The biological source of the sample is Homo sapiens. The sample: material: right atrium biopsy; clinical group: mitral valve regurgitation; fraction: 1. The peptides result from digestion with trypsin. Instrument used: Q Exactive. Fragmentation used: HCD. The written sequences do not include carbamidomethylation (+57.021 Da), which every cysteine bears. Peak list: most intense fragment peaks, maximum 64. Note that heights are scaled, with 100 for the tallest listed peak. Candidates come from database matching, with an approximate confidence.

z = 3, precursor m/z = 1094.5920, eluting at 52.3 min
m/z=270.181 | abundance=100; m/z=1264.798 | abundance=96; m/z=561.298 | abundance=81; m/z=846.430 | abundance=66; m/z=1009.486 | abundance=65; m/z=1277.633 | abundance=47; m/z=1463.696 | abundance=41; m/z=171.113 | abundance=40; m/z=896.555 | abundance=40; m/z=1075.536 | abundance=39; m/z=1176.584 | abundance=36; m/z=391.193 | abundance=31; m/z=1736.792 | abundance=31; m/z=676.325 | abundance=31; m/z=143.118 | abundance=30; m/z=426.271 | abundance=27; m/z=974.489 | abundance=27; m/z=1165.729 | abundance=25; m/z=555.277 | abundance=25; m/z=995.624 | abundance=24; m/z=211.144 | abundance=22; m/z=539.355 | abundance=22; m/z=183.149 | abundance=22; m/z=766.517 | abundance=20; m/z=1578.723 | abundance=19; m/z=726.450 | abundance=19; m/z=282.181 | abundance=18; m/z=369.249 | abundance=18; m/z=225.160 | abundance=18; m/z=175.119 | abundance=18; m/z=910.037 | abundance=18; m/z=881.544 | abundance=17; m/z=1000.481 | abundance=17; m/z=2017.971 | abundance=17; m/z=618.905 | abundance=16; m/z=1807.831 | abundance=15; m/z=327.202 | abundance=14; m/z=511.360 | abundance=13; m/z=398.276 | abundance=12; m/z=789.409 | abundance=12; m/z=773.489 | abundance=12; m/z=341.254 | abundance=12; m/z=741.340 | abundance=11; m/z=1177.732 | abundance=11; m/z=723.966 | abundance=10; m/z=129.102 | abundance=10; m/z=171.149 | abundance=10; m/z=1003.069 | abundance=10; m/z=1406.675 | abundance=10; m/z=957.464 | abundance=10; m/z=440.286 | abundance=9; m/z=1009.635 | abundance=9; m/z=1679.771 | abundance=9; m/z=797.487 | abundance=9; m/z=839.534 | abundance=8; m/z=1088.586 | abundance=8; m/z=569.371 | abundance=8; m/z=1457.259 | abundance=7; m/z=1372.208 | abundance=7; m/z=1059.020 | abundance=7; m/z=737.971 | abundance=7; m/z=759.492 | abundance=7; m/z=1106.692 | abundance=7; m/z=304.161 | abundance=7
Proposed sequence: GIVVGIKVDKGVVPLAGTDGETTTQGLDGLSER
Estimated probability: 99%
Mods: none
Monoisotopic mass: 3280.7514 Da
Cleavages seen: 27 of 32
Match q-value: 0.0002
From protein: Fructose-bisphosphate aldolase C (ALDOC, P09972)
Location: 102-134
Organism: Homo sapiens
Neutral mass: 3280.754 Da
Peaks accounted for:
175.119 → y1
304.161 → y2
391.193 → y3
561.298 → y5
676.325 → y6
789.409 → y7
846.430 → y8
974.489 → y9
1075.536 → y10
1176.584 → y11
1277.633 → y12
1406.675 → y13
1463.696 → y14
1578.723 → y15
1679.771 → y16
1736.792 → y17
1807.831 → y18
2017.971 → y20
1009.486 → y20++
1059.020 → y21++
1372.208 → y27++
1457.259 → y29++
171.113 → b2
270.181 → b3
369.249 → b4
426.271 → b5
539.355 → b6
766.517 → b8
881.544 → b9
1009.635 → b10
1165.729 → b12
1264.798 → b13
737.971 → b15++
773.489 → b16++
910.037 → b19++
1003.069 → b21++
957.464 → y9-NH3
1000.481 → y20-H2O++
143.118 → a2
341.254 → a4
398.276 → a5
511.360 → a6
1088.586 → precursor-H2O+++
183.149 → internal PL-CO
211.144 → internal PL
282.181 → internal PLA
555.277 → internal PLAGTD